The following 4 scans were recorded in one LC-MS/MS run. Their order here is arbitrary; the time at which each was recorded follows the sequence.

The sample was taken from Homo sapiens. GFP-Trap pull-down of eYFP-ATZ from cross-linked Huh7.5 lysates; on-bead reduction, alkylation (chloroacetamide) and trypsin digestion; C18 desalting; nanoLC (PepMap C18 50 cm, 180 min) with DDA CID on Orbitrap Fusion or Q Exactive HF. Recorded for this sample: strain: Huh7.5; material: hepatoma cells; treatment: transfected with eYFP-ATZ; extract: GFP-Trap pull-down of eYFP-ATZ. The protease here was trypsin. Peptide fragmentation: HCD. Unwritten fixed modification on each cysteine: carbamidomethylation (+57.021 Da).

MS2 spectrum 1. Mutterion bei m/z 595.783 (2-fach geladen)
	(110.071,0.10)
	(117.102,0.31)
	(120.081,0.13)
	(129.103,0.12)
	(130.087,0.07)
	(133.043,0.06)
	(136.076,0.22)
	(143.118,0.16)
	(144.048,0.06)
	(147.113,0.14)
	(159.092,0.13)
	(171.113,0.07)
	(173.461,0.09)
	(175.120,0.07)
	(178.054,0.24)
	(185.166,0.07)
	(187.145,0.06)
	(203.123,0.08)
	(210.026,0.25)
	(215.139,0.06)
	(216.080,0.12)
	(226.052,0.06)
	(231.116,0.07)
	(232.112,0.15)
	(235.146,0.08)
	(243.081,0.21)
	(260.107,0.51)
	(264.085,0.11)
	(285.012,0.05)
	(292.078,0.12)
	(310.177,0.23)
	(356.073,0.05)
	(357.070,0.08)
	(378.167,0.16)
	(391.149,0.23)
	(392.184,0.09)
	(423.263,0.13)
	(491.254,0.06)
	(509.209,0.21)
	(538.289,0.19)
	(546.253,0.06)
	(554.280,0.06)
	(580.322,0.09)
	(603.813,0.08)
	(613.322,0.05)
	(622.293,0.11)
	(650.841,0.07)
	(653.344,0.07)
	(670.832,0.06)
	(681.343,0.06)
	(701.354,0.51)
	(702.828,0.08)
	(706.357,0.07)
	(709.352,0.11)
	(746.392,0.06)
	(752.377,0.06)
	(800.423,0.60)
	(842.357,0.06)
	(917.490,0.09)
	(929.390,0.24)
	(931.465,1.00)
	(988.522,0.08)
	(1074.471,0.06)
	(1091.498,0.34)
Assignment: VCMVYDLYK (very strong)
Fragment annotation: 129.103: y(1)-H2O, 130.087: y(1)-NH3, 133.043: imm(C(cam)), 136.076: imm(Y), 147.113: y(1), 203.123: internal-MV-CO, 231.116: internal-MV, 232.112: a(2), 260.107: b(2), 264.085: internal-CM-CO, 292.078: internal-CM, 310.177: y(2), 378.167: internal-VYD, 391.149: b(3), 392.184: internal-YDL, 423.263: y(3), 491.254: internal-VYDL, 509.209: internal-MVYD, 538.289: y(4), 546.253: y(8)^2, 701.354: y(5), 800.423: y(6), 931.465: y(7), 1074.471: y(8)-NH3, 1091.498: y(8)
Recorded at 98.2 min

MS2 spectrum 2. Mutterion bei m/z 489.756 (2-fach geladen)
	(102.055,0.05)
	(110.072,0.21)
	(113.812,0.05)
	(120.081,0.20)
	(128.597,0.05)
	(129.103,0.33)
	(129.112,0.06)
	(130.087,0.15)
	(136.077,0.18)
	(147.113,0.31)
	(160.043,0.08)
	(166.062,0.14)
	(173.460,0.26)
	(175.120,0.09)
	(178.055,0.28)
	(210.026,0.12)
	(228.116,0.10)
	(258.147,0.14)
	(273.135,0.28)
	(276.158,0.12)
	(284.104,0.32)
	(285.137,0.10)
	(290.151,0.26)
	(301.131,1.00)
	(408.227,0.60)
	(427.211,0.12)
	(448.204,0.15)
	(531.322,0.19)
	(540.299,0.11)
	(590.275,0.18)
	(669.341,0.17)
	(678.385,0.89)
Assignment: YHFAALEK (very strong)
Fragment annotation: 102.055: imm(E), 110.072: imm(H), 120.081: imm(F), 129.103: y(1)-H2O, 130.087: y(1)-NH3, 136.077: imm(Y), 147.113: y(1), 258.147: y(2)-H2O, 273.135: a(2), 276.158: y(2), 285.137: internal-HF, 290.151: internal-FAA, 301.131: b(2), 408.227: y(7)^2, 427.211: internal-HFAA, 448.204: b(3), 531.322: y(5), 590.275: b(5), 678.385: y(6)
Recorded at 56.9 min

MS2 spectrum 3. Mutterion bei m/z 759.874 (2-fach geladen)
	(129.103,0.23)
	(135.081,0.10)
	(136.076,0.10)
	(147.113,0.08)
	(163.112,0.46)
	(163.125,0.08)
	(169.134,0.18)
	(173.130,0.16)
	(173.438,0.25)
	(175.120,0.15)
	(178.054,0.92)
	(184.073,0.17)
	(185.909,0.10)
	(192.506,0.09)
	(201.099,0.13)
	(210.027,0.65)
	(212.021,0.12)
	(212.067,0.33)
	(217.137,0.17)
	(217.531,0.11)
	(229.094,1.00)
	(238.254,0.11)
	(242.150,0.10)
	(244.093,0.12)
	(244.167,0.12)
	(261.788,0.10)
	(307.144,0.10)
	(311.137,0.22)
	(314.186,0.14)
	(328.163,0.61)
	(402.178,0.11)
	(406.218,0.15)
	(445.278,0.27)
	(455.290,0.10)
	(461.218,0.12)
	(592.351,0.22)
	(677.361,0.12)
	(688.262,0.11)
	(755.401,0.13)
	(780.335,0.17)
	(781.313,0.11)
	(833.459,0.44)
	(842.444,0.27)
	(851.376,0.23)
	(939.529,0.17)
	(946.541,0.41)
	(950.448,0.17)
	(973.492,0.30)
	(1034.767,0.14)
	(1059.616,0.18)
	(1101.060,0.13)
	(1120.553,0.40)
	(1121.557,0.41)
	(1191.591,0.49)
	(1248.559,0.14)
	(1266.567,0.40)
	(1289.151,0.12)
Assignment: NNVAFMSYFLQGK (very strong)
Fragment annotation: 129.103: y(1)-H2O, 136.076: imm(Y), 147.113: y(1), 201.099: a(2), 212.067: b(2)-NH3, 229.094: b(2), 311.137: b(3)-NH3, 314.186: y(3)-H2O, 328.163: b(3), 445.278: y(4), 592.351: y(5), 842.444: y(7), 973.492: y(8), 1120.553: y(9), 1121.557: y(9)+i, 1191.591: y(10)
Recorded at 133.8 min

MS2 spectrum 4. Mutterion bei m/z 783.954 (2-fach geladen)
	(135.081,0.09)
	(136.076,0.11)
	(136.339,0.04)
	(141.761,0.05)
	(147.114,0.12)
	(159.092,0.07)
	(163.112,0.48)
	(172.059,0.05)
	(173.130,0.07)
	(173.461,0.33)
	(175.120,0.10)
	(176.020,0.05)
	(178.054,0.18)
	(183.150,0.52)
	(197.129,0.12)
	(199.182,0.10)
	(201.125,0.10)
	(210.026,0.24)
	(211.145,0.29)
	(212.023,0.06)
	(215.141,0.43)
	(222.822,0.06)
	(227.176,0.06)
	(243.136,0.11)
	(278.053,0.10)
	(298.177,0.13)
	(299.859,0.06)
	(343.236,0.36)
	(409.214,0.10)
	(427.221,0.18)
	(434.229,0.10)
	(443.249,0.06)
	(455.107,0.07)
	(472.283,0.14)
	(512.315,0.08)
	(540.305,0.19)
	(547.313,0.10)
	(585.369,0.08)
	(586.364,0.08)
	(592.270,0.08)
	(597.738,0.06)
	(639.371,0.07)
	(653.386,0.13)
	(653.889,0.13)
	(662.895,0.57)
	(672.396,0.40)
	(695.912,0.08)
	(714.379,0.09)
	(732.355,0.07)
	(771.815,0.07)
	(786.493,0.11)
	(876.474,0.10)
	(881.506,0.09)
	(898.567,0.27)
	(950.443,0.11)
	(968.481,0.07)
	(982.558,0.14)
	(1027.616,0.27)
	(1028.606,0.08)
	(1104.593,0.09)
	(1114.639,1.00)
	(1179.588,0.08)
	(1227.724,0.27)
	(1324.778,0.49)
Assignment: EIPLSEILSLEPVK (very strong)
Fragment annotation: 147.114: y(1), 173.130: internal-LS-CO, 183.150: internal-IP-CO, 197.129: internal-PV, 199.182: internal-IL-CO, 201.125: internal-LS, 211.145: internal-IP, 215.141: a(2), 227.176: internal-IL, 243.136: b(2), 298.177: internal-PLS, 343.236: y(3), 427.221: internal-PLSE, 472.283: y(4), 512.315: a(5), 540.305: b(5), 585.369: y(5), 653.889: y(12)-H2O^2, 662.895: y(12)^2, 672.396: y(6), 898.567: y(8), 982.558: b(9), 1027.616: y(9), 1114.639: y(10), 1227.724: y(11), 1324.778: y(12)
Recorded at 138.9 min